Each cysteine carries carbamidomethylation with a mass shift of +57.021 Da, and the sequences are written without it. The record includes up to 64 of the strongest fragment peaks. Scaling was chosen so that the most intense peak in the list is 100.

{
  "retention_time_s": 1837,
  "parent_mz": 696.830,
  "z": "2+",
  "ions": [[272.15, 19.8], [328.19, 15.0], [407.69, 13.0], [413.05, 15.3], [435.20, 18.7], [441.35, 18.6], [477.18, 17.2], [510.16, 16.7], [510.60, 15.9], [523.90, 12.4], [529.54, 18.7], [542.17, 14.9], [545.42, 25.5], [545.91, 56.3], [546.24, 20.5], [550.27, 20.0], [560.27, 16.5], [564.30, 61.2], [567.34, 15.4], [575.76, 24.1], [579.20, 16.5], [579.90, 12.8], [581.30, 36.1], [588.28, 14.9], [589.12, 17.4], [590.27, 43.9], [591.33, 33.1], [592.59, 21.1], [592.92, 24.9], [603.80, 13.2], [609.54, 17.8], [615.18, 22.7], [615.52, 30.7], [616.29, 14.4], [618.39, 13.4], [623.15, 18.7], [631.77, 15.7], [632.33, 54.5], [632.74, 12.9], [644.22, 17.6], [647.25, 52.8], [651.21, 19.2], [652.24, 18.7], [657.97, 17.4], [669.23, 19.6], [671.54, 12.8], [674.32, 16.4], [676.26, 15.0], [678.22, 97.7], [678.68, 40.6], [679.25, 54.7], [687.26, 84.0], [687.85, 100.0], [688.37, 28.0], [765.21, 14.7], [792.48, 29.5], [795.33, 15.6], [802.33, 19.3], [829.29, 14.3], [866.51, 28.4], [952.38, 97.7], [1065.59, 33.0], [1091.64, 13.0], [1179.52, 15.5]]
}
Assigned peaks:
- y3, 435.20
- y4, 564.30
- y6, 792.48
- y7, 952.38
- y8, 1065.59
- y9, 1179.52
- y9++, 590.27
- y10++, 647.25
- b3, 328.19
- b4, 441.35
- b7, 829.29
- precursor-H2O++, 687.85
Peptide candidates:
  VNNICLDECKK - firm
PTMs: only the fixed ones | Monoisotopic mass: 1391.6537 Da | Backbone bonds with an ion: 7 of 10 | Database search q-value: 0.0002 | Organism: Prymnesium parvum | Residues whose order the peaks leave open: L6-D7, C9-K11

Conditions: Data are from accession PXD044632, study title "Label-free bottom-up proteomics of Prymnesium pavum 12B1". Taxon: Prymnesium parvum. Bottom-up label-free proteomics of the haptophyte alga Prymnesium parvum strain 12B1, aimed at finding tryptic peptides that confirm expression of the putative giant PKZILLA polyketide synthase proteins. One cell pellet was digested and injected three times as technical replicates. Recorded for this sample: strain: 12B1; material: lyophilized cell pellet; extract: tryptic peptides (urea/SDS lysate). For digestion, trypsin was used. MS2 spectra: CID, acquired on Orbitrap Fusion. Low-resolution MS/MS; allow 0.5 m/z on fragment masses.